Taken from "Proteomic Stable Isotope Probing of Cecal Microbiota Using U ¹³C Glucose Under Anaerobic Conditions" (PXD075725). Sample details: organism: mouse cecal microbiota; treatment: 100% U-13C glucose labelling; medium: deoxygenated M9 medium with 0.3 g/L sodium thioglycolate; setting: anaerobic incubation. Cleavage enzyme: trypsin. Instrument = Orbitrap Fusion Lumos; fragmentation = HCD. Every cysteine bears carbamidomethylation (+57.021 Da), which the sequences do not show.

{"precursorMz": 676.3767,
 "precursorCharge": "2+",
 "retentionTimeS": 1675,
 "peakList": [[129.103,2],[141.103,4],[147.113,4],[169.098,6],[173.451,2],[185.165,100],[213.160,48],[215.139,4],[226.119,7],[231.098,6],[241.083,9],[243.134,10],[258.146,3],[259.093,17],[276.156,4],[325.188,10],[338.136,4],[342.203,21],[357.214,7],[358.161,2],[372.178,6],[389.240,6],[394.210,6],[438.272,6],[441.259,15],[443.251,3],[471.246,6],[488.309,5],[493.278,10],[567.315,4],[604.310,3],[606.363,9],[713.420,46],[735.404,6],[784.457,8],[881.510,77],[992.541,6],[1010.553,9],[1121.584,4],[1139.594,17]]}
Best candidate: VIEEPAPQVIEK, secure
Mods: none | Formula: C61H102N14O20 | Bond coverage: 9 of 11 | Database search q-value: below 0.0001 | Observed mass: 1350.739 Da | Order not fixed by the main ion series: V1-I2, P7-Q8
Assignments: {"147.113": "y1 +K", "276.156": "y2 +E", "389.240": "y3 +I", "488.309": "y4 +V", "713.420": "y6 +PQ", "357.214": "y6++", "784.457": "y7 +A", "881.510": "y8 +P", "441.259": "y8++", "1010.553": "y9 +E", "1139.594": "y10 +E", "213.160": "b2 +VI", "342.203": "b3 +E", "471.246": "b4 +E", "129.103": "y1-H2O", "258.146": "y2-H2O", "992.541": "y9-H2O", "1121.584": "y10-H2O", "185.165": "a2", "443.251": "a4", "141.103": "internal-PA-CO", "169.098": "internal-PA", "215.139": "internal-IE-CO", "226.119": "internal-PQ", "231.098": "internal-EE-CO", "241.083": "internal-EE-H2O", "243.134": "internal-IE", "259.093": "internal-EE", "325.188": "internal-PQV", "372.178": "internal-IEE", "394.210": "internal-PAPQ", "438.272": "internal-PQVI", "493.278": "internal-PAPQV", "567.315": "internal-PQVIE", "606.363": "internal-PAPQVI"}